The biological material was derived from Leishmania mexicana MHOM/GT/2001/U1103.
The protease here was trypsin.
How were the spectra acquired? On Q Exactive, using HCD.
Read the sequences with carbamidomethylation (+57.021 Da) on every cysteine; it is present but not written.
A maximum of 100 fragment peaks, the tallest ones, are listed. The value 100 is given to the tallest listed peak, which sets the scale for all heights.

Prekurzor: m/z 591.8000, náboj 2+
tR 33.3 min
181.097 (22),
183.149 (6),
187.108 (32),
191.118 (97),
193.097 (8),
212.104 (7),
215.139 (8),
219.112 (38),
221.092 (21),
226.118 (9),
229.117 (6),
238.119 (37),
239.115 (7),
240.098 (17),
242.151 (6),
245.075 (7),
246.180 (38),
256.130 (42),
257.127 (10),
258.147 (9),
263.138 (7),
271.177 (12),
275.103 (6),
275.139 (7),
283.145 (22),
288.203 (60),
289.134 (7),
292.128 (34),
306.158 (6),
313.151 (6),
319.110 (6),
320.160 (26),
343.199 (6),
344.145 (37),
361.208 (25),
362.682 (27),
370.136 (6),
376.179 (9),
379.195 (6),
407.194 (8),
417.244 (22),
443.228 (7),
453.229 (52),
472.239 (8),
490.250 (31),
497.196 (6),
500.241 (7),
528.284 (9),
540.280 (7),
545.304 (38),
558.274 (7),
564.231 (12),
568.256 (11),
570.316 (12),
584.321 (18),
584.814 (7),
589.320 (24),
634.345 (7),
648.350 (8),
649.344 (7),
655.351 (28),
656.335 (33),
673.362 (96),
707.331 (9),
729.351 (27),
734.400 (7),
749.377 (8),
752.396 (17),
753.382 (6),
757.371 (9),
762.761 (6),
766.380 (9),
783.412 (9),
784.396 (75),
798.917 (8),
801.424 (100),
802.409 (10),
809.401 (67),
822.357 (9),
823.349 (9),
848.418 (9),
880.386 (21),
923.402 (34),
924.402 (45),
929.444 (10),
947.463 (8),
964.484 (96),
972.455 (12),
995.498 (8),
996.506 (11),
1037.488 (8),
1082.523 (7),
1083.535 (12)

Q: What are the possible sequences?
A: AFYQQQELR [confident, 99%]

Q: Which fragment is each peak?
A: 191.12 a2, 219.11 b2, 271.18 y2-NH3, 288.20 y2, 417.24 y3, 545.30 y4, 655.35 y5-H2O, 656.34 y5-NH3, 673.36 y5, 783.41 y6-H2O, 784.40 y6-NH3, 801.42 y6, 947.46 y7-NH3, 964.48 y7